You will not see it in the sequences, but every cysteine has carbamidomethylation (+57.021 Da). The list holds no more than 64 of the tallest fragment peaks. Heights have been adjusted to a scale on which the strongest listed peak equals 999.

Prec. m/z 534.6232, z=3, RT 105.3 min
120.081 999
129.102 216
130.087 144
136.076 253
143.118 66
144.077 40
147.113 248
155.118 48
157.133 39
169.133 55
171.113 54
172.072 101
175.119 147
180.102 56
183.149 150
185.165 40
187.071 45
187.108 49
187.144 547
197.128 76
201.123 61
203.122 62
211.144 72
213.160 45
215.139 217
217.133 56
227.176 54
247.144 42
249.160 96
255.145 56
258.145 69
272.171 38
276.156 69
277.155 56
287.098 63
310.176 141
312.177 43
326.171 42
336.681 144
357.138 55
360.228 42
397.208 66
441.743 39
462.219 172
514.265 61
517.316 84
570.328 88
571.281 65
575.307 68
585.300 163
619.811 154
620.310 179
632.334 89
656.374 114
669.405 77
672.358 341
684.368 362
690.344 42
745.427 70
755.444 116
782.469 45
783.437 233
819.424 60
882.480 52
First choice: ERVEAVVFPIGEEK
Confidence: confident
Mass error: +1.1 ppm; Cleavages seen: 9 of 13; Source protein: TBC1 domain family member 23 (tbc-1, Q93534); Taxon: Caenorhabditis elegans; Precursor neutral mass: 1600.848 Da
Matched peaks:
120.081 999 immonium F
129.102 216 y1-H2O+
130.087 144 y1-NH3+
136.076 253 n/a
143.118 66 internal AV-CO
144.077 40 n/a
147.113 248 y1+
155.118 48 n/a
157.133 39 n/a
169.133 55 n/a
171.113 54 internal AV
172.072 101 n/a
175.119 147 n/a
180.102 56 n/a
183.149 150 internal PI-CO
185.165 40 n/a
187.071 45 internal GE
187.108 49 n/a
187.144 547 n/a
197.128 76 n/a
201.123 61 n/a
203.122 62 n/a
211.144 72 internal PI
213.160 45 n/a
215.139 217 n/a
217.133 56 n/a
227.176 54 n/a
247.144 42 internal VF
249.160 96 n/a
255.145 56 n/a
258.145 69 y2-H2O+
272.171 38 n/a
276.156 69 y2+
277.155 56 n/a
287.098 63 n/a
310.176 141 n/a
312.177 43 n/a
326.171 42 n/a
336.681 144 y6++
357.138 55 n/a
360.228 42 n/a
397.208 66 internal PIGE
441.743 39 n/a
462.219 172 y4+
514.265 61 b4+
517.316 84 n/a
570.328 88 n/a
571.281 65 n/a
575.307 68 y5+
585.300 163 b5+
619.811 154 n/a
620.310 179 n/a
632.334 89 n/a
656.374 114 a6+
669.405 77 n/a
672.358 341 y6+
684.368 362 b6+
690.344 42 n/a
745.427 70 n/a
755.444 116 a7+
782.469 45 n/a
783.437 233 b7+
819.424 60 y7+
882.480 52 n/a

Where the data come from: Species listed for the study: Caenorhabditis elegans and Homo sapiens. Proteins were proteolysed with trypsin. Recorded with HCD fragmentation (instrument: Q Exactive HF).